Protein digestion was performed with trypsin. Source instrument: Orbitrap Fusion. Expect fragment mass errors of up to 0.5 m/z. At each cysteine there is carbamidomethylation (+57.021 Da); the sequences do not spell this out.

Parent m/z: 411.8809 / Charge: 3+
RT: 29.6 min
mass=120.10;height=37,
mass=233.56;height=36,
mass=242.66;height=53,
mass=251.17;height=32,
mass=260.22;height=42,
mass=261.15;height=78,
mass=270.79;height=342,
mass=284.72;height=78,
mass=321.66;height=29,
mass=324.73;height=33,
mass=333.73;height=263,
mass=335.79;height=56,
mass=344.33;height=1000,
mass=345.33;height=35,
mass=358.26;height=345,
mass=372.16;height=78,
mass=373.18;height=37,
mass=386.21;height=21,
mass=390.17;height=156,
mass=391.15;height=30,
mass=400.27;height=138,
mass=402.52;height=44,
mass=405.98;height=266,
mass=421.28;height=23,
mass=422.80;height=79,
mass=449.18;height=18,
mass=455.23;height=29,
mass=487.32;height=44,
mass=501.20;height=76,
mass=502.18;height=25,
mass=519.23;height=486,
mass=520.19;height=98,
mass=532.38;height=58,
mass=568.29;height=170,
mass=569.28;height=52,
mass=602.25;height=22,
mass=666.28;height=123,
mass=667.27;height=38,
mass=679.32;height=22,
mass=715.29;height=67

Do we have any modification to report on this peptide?
No modifications to list.

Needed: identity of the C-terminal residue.
K, that is, lysine.

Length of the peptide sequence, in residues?
Number of residues: 10.

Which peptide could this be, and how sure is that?
#1 GIHFLFEENK	confident

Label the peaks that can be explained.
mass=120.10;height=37 imm(F),
mass=233.56;height=36 unknown,
mass=242.66;height=53 unknown,
mass=251.17;height=32 unknown,
mass=260.22;height=42 unknown,
mass=261.15;height=78 y2,
mass=270.79;height=342 unknown,
mass=284.72;height=78 b5^2,
mass=321.66;height=29 unknown,
mass=324.73;height=33 unknown,
mass=333.73;height=263 y5^2,
mass=335.79;height=56 unknown,
mass=344.33;height=1000 unknown,
mass=345.33;height=35 unknown,
mass=358.26;height=345 b6^2,
mass=372.16;height=78 y3-H2O,
mass=373.18;height=37 unknown,
mass=386.21;height=21 unknown,
mass=390.17;height=156 y3,
mass=391.15;height=30 y3 isotope,
mass=400.27;height=138 unknown,
mass=402.52;height=44 unknown,
mass=405.98;height=266 precursor-H2O^3,
mass=421.28;height=23 unknown,
mass=422.80;height=79 b7^2,
mass=449.18;height=18 unknown,
mass=455.23;height=29 b4,
mass=487.32;height=44 b8^2,
mass=501.20;height=76 y4-H2O,
mass=502.18;height=25 unknown,
mass=519.23;height=486 y4,
mass=520.19;height=98 y4 isotope,
mass=532.38;height=58 y8^2,
mass=568.29;height=170 b5,
mass=569.28;height=52 b5 isotope,
mass=602.25;height=22 unknown,
mass=666.28;height=123 y5,
mass=667.27;height=38 y5 isotope,
mass=679.32;height=22 unknown,
mass=715.29;height=67 b6